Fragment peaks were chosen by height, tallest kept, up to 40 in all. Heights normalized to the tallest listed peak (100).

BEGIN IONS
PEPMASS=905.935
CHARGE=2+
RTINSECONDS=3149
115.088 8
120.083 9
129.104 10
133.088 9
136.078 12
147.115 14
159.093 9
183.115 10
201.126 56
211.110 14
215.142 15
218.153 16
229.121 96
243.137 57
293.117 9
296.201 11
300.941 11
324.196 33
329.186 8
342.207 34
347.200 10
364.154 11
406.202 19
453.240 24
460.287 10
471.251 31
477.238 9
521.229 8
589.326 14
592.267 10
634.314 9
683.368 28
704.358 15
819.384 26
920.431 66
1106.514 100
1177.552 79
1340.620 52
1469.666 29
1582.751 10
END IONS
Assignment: EVIEYAWTDDELEAK
Estimated confidence: 0.99
Elemental formula: C81H119N17O30
Bond coverage: 13 of 14
Species: Carnobacterium maltaromaticum
Neutral mass: 1809.855 Da
Peak annotations: 1106.514 [y9]; 229.121 [b2]; 1177.552 [y10]; 920.431 [y8]; 243.137 [int(IE)]; 201.126 [a2]; 1340.620 [y11]; 342.207 [b3]; 324.196 [b3-H2O]; 471.251 [b4]; 1469.666 [y12]; 819.384 [y7]; 453.240 [b4-H2O]; 406.202 [int(IEY)]; 218.153 [y2]; 215.142 [int(IE-CO)]; 704.358 [y6]; 589.326 [y5]; 211.110 [b2-H2O]; 147.115 [y1]; 136.078 [imm(Y)]; 364.154 [int(EYA)]; 1582.751 [y13]; 460.287 [y4]; 129.104 [y1-H2O]; 347.200 [y3]; 293.117 [int(EY)]; 477.238 [int(IEYA)]; 634.314 [b5]; 159.093 [imm(W)]; 329.186 [y3-H2O]

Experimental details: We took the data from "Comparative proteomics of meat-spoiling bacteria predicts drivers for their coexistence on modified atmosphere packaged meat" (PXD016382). Conditions of this sample: material: bacterial cells; medium: meat simulation medium; time: exponential growth phase. Digestion enzyme: trypsin. The peptide ions were fragmented by HCD; the mass spectrometer was Q Exactive HF-X.